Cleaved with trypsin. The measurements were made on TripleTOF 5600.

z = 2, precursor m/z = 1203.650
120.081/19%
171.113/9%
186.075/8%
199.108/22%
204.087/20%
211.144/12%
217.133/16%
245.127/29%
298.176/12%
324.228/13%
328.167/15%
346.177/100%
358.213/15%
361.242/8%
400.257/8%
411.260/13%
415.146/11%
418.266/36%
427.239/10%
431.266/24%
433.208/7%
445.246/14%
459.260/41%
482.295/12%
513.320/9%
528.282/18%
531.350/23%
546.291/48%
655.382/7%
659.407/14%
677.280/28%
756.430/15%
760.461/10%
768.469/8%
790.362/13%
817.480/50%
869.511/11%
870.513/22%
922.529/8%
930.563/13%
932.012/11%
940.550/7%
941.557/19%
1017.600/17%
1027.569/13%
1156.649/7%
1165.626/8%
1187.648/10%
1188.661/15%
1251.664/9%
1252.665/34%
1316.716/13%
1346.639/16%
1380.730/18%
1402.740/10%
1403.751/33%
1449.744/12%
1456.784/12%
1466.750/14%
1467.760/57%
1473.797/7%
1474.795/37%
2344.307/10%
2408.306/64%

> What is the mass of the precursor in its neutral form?
The m/z less the proton mass (1.00728), all multiplied by 2, is 2405.285 Da.

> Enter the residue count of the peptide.
23 residues long.

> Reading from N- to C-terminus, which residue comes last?
Lysine, symbol K.

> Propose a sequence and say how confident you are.
TPFISPLLASQSM[Oxidation]SIGTQIGTLK, high, 99%

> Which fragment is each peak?
346.177 = b3, 817.480 = y8, 546.291 = b5, 459.260 = b4, 418.266 = y4, 245.127 = int PF, 431.266 = a4, 531.350 = y5, 199.108 = b2, 120.081 = imm(F), 528.282 = b5-H2O, 1017.600 = y10, 217.133 = int PF-CO, 756.430 = b7, 358.213 = int PFI, 328.167 = b3-H2O, 1466.750 = y14, 659.407 = y6, 445.246 = int PFIS, 411.260 = int ISPL, 324.228 = int PLL, 930.563 = y9, 211.144 = int PL, 298.176 = int ISP, 482.295 = int PLLAS, 869.511 = b8, 760.461 = y7, 1251.664 = y12, 171.113 = a2, 922.529 = b9-H2O, 361.242 = y3, 400.257 = y4-H2O, 940.550 = b9, 1473.797 = y15-CH4SO, 655.382 = int PFISPL

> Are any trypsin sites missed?
None were missed.

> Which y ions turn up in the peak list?
y3, y4, y5, y6, y7, y8, y9, y10, y12 and y14.